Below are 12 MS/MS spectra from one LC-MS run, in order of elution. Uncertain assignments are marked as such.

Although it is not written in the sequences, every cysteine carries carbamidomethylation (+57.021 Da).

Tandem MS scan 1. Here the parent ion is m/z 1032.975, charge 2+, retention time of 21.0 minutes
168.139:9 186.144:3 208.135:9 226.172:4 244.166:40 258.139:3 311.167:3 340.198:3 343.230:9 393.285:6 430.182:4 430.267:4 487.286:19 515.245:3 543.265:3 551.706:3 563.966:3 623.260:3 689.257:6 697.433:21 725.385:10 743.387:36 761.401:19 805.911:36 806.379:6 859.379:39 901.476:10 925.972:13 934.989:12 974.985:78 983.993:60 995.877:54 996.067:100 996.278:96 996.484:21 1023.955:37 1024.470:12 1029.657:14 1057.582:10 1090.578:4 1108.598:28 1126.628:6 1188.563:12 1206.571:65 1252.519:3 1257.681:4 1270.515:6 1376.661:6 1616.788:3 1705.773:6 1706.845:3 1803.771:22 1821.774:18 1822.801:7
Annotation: [(1206.571, "y12"), (983.993, "precursor-H3PO4 2+"), (244.166, "y2"), (859.379, "b8"), (1023.955, "precursor-H2O 2+"), (805.911, "y16 2+"), (1108.598, "y12-H3PO4"), (1803.771, "b18-H2O"), (697.433, "y7"), (487.286, "y5"), (761.401, "b8-H3PO4"), (1821.774, "b18"), (1024.470, "precursor-NH3 2+"), (1188.563, "y12-H2O"), (343.230, "y3"), (689.257, "b6"), (1376.661, "y14"), (430.267, "y4")]
Peptide call: LSSS(ph)PHGIPTGSS(ph)PIGSVPK [speculative]; else LS(ph)SSPHGIPTGSS(ph)PIGSVPK [speculative]; else LSSS(ph)PHGIPTGS(ph)SPIGSVPK [speculative]; else LS(ph)SSPHGIPTGS(ph)SPIGSVPK [speculative]
The peaks do not settle the modification site.

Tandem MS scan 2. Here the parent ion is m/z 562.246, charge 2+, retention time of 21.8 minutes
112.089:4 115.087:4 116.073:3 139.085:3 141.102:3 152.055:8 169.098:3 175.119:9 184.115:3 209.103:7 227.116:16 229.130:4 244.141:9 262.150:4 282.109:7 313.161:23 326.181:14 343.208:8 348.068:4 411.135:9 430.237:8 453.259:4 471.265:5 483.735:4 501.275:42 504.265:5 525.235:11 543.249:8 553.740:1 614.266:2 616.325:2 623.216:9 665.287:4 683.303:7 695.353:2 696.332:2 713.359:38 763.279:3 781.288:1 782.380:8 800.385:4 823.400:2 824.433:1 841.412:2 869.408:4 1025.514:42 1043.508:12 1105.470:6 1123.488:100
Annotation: [(1123.488, "precursor"), (501.275, "y5"), (713.359, "y7"), (313.161, "b3-H3PO4"), (227.116, "b2-NH3"), (326.181, "y3-NH3"), (525.235, "b5-H3PO4"), (175.119, "y1"), (623.216, "b5"), (244.141, "b2"), (411.135, "b3"), (782.380, "y8-H3PO4"), (430.237, "y4"), (343.208, "y3"), (683.303, "b7-H3PO4"), (229.130, "y2-NH3"), (141.102, "PA-CO internal"), (169.098, "PA internal"), (763.279, "b7-H2O"), (695.353, "y7-H2O"), (696.332, "y7-NH3"), (781.288, "b7"), (553.740, "precursor-NH3 2+")]
Peptide call: SRS(ph)PDASPAR [firm]
Formula: C41H71N16O19P | Calculated mass: 1122.4819 Da

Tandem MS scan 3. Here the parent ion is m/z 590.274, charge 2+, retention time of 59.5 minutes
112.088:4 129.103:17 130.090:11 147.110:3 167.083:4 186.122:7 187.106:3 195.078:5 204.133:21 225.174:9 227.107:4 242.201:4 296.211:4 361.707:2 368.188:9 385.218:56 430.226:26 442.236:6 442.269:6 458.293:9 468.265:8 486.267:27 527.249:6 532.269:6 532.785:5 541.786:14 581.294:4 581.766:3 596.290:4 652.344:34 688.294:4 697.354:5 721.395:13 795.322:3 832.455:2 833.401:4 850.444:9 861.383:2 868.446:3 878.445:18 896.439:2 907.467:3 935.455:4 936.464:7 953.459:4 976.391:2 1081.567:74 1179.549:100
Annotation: [(385.218, "b3"), (652.344, "b6-H3PO4"), (486.267, "b4"), (430.226, "y4"), (204.133, "y2"), (129.103, "y1-H2O"), (368.188, "b3-NH3"), (186.122, "y2-H2O"), (697.354, "y7-H3PO4"), (935.455, "b9-H3PO4"), (112.088, "R-NH3 immonium"), (147.110, "y1"), (187.106, "y2-NH3"), (795.322, "y7")]
Peptide call: RLDTPS(ph)PEGK [firm]
Formula: C46H79N14O20P | Calculated mass: 1178.5333 Da

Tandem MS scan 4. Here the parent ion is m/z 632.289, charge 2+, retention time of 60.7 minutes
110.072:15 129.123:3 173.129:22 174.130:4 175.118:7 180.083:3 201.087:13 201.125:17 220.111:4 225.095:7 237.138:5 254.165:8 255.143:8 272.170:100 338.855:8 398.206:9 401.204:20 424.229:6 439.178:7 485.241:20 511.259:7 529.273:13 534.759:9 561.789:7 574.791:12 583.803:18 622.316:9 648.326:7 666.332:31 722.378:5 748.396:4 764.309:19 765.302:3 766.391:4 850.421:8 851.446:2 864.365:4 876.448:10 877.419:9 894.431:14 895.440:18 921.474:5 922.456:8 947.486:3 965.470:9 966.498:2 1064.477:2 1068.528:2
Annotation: [(272.170, "y2"), (666.332, "y6-H3PO4"), (173.129, "a2"), (401.204, "b4"), (764.309, "y6"), (201.125, "b2"), (110.072, "H immonium"), (894.431, "b9-H3PO4"), (529.273, "y5-H3PO4"), (201.087, "AE internal"), (965.470, "y9-H3PO4"), (255.143, "y2-NH3"), (175.118, "y1"), (439.178, "y3")]
Peptide call: SLAEVHSTS(ph)PR [good]
Formula: C49H83N16O21P | Calculated mass: 1262.5656 Da

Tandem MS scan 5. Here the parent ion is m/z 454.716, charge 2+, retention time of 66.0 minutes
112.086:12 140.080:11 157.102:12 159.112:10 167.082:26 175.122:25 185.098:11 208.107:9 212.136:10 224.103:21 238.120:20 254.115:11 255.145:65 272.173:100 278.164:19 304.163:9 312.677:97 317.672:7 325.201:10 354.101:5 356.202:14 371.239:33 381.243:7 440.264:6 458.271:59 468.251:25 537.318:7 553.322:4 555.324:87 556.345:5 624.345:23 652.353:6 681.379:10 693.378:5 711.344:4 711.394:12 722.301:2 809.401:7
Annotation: [(272.173, "y2"), (312.677, "y6-H3PO4 2+"), (555.324, "y5"), (255.145, "y2-NH3"), (458.271, "y4"), (371.239, "y3"), (175.122, "y1"), (624.345, "y6-H3PO4"), (278.164, "y5 2+"), (112.086, "R-NH3 immonium"), (159.112, "a2"), (537.318, "y5-H2O"), (440.264, "y4-H2O"), (354.101, "b3")]
Peptide call: VSS(ph)PSVPR [good]
Formula: C35H62N11O15P | Calculated mass: 907.4164 Da

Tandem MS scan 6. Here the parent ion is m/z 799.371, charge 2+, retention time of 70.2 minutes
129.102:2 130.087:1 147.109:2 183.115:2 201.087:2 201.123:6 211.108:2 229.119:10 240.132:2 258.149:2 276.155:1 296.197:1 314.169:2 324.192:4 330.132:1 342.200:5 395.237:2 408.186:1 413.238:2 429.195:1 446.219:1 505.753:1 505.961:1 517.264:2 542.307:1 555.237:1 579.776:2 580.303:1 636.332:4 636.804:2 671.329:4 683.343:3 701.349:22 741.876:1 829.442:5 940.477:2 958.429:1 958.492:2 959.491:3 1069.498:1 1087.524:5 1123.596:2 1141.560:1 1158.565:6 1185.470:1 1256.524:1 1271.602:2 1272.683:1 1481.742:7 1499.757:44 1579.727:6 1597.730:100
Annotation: [(1597.730, "precursor"), (701.349, "y7-H3PO4"), (229.119, "b2"), (201.123, "a2"), (1158.565, "y11-H3PO4"), (829.442, "y8-H3PO4"), (1087.524, "y10-H3PO4"), (342.200, "b3"), (636.332, "y12-H3PO4 2+"), (324.192, "b3-H2O"), (671.329, "b6"), (413.238, "b4"), (258.149, "y2-H2O"), (211.108, "b2-H2O"), (958.492, "y9-H3PO4"), (579.776, "y11-H3PO4 2+"), (129.102, "y1-H2O"), (517.264, "y5-H3PO4"), (314.169, "IAE internal"), (1256.524, "y11"), (276.155, "y2"), (130.087, "y1-NH3"), (446.219, "y4-H3PO4"), (1141.560, "b11")]
Peptide call: EVIAEEKPSAST(ph)EK [tentative]; else EVIAEEKPSAS(ph)TEK [speculative]; else EVIAEEKPS(ph)ASTEK [speculative]
The peaks do not settle the modification site.

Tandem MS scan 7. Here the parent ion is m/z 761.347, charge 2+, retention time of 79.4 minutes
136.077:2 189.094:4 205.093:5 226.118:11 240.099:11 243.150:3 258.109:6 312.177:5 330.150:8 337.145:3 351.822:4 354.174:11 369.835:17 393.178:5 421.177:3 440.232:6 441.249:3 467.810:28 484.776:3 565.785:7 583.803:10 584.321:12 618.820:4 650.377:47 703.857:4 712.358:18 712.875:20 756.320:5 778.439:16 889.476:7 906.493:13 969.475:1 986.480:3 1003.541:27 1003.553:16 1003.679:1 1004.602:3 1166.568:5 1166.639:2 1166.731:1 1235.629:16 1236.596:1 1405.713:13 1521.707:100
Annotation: [(650.377, "y5"), (1003.541, "y8"), (712.358, "precursor-H3PO4 2+"), (778.439, "y6"), (1235.629, "y10-H3PO4"), (906.493, "y7"), (354.174, "PQQ internal"), (583.803, "y9 2+"), (889.476, "y7-NH3"), (440.232, "y3"), (258.109, "b3-H3PO4"), (312.177, "y2"), (421.177, "b4-H3PO4"), (136.077, "Y immonium")]
Peptide call: TSS(ph)YPQQPLQHR [fair]; else TS(ph)SYPQQPLQHR [speculative]; else T(ph)SSYPQQPLQHR [speculative]
The peaks do not settle the modification site.

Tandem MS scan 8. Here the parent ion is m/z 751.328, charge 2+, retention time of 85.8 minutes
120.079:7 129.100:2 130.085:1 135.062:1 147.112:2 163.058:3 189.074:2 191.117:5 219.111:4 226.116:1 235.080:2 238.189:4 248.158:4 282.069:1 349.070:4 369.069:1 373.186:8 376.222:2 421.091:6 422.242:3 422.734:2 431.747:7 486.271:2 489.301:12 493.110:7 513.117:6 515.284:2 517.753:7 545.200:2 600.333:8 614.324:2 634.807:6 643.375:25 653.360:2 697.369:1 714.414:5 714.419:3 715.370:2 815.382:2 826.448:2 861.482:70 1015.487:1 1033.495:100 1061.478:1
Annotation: [(861.482, "y8"), (643.375, "y6"), (120.079, "F immonium"), (714.414, "y7"), (422.242, "y8-H2O 2+"), (422.734, "y8-NH3 2+"), (147.112, "y1"), (515.284, "y5"), (130.085, "y1-NH3")]
Peptide call: AQNS(ph)CFAKSSPPK [good]
Formula: C60H97N18O23PS | Calculated mass: 1500.6432 Da

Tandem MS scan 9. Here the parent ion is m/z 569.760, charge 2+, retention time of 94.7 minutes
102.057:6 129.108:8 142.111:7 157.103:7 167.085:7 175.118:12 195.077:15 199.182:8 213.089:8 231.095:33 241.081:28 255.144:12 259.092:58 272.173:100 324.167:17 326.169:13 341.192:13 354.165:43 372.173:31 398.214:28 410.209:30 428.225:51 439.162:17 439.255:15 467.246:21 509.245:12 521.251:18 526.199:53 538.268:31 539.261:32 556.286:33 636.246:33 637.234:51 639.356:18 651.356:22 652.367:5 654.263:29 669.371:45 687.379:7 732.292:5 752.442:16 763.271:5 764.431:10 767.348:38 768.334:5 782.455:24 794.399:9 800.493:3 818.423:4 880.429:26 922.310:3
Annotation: [(272.173, "y2"), (259.092, "b2"), (526.199, "y4"), (428.225, "y4-H3PO4"), (637.234, "y5-NH3"), (669.371, "y6-H3PO4"), (354.165, "b3-H2O"), (767.348, "y6"), (636.246, "y5-H2O"), (556.286, "y5-H3PO4"), (231.095, "a2"), (372.173, "b3"), (654.263, "y5"), (241.081, "b2-H2O"), (880.429, "y7"), (782.455, "y7-H3PO4"), (467.246, "b4-H2O"), (439.162, "y3"), (341.192, "y3-H3PO4"), (175.118, "y1"), (255.144, "y2-NH3")]
Peptide call: EELLQSS(ph)PR [firm]
Formula: C44H76N13O20P | Calculated mass: 1137.5067 Da

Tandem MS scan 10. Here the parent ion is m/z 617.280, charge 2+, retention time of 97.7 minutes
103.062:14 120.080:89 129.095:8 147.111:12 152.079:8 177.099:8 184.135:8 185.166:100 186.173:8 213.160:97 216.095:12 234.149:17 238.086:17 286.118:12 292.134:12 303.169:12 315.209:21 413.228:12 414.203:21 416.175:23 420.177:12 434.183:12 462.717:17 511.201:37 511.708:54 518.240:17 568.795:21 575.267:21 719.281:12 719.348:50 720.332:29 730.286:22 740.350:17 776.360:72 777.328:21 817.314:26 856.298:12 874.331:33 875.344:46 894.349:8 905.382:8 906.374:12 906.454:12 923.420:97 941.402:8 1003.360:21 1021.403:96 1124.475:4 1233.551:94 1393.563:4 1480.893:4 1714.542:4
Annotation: [(185.166, "a2"), (923.420, "y10-H3PO4"), (213.160, "b2"), (1021.403, "y10"), (1233.551, "precursor"), (120.080, "F immonium"), (776.360, "y9-H3PO4"), (511.201, "y10 2+"), (874.331, "y9"), (817.314, "y8"), (730.286, "y7"), (575.267, "y6-H3PO4"), (234.149, "y2"), (147.111, "y1"), (303.169, "y3-H3PO4")]
Peptide call: LVFGSGGSQS(ph)SK [fair]; else LVFGSGGSQSS(ph)K [speculative]; else LVFGSGGS(ph)QSSK [speculative]
The peaks do not settle the modification site.

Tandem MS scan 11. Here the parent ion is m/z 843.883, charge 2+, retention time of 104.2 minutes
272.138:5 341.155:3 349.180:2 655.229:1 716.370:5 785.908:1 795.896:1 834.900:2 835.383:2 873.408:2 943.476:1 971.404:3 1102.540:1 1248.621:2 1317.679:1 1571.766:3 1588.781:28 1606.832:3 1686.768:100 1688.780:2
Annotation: [(1686.768, "precursor"), (716.370, "y7"), (272.138, "b2"), (341.155, "b3-H3PO4"), (971.404, "b8"), (873.408, "b8-H3PO4"), (835.383, "precursor-NH3 2+"), (1248.621, "y12"), (349.180, "y3"), (1317.679, "y13-H3PO4"), (655.229, "b5-H2O")]
Peptide call: RDS(ph)FSAVQPGNVSSR [good]
Formula: C66H108N23O27P | Calculated mass: 1685.7523 Da

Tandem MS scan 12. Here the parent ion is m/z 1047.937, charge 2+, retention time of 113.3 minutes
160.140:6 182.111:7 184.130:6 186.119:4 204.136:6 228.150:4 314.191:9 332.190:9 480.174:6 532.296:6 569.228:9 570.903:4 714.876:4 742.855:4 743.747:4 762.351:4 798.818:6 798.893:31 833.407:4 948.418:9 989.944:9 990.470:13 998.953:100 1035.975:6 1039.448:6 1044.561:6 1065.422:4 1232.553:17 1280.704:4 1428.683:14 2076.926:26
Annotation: [(998.953, "precursor-H3PO4 2+"), (798.893, "y15 2+"), (1232.553, "y11"), (1428.683, "y13"), (332.190, "y3"), (569.228, "b6-H3PO4"), (948.418, "y9"), (204.136, "y2"), (762.351, "y7"), (833.407, "y16-H3PO4 2+")]
Peptide call: DSES(ph)PAPVFHGEDDTVQGK [good]
Formula: C85H128N23O37P | Calculated mass: 2093.8579 Da

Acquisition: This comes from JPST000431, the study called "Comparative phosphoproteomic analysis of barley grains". The study asks how abscisic acid signalling through protein phosphorylation changes during after-ripening, when barley seed dormancy is lost. Phosphoproteomes of embryos from barley grains were compared. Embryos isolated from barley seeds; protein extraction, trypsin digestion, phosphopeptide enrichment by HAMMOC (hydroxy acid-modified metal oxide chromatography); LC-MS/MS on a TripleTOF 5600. Experimental condition: organism: Hordeum vulgare; material: seed embryo; extract: phosphopeptide enrichment (HAMMOC). The protein sample was treated with trypsin for digestion. Note that the instrument was TripleTOF 5600.